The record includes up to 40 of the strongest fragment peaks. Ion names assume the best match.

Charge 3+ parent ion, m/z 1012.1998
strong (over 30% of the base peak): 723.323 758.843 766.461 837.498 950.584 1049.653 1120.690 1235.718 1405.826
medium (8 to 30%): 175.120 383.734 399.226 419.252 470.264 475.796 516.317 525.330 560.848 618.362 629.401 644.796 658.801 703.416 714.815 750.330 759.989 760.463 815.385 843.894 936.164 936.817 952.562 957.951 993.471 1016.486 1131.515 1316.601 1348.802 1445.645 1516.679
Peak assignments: 175.12 y1; 383.73 y6(2+); 399.23 internal-LGLD; 419.25 y7(2+); 475.80 y8(2+); 516.32 y4; 525.33 y9(2+); 560.85 y10(2+); 618.36 y11(2+); 629.40 y5; 658.80 b12(2+); 703.42 y13(2+); 714.82 b13-NH3(2+); 723.32 b13(2+); 750.33 b14-NH3(2+); 758.84 b14(2+); 766.46 y6; 815.39 b15(2+); 837.50 y7; 843.89 b16(2+); 936.16 y26(3+); 950.58 y8; 957.95 b18(2+); 993.47 b19(2+); 1016.49 b9; 1049.65 y9; 1120.69 y10; 1131.52 b10; 1235.72 y11; 1316.60 b12; 1348.80 y12; 1405.83 y13; 1445.65 b13; 1516.68 b14
Putative peptide: LDSADNRLMDNAEALGLDAVLAHIEVLR (99%)
Modifications: none; Calculated mass: 3033.5553 Da; Mass error: +7.3 ppm; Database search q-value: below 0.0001; From protein: Type I secretion outer membrane protein, TolC family (DVU_1013, Q72DB6); Residues: 133-160; Order not shown by the fragments: L1-D2, S3-M9, N11-A12, E25-L27

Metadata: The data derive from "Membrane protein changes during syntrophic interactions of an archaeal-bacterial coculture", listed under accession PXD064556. Species in the dataset: Nitratidesulfovibrio vulgaris str. Hildenborough and Methanococcus maripaludis S2. Enzyme used for proteolysis: trypsin. Instrument: Orbitrap Exploris 480 (fragmentation by HCD).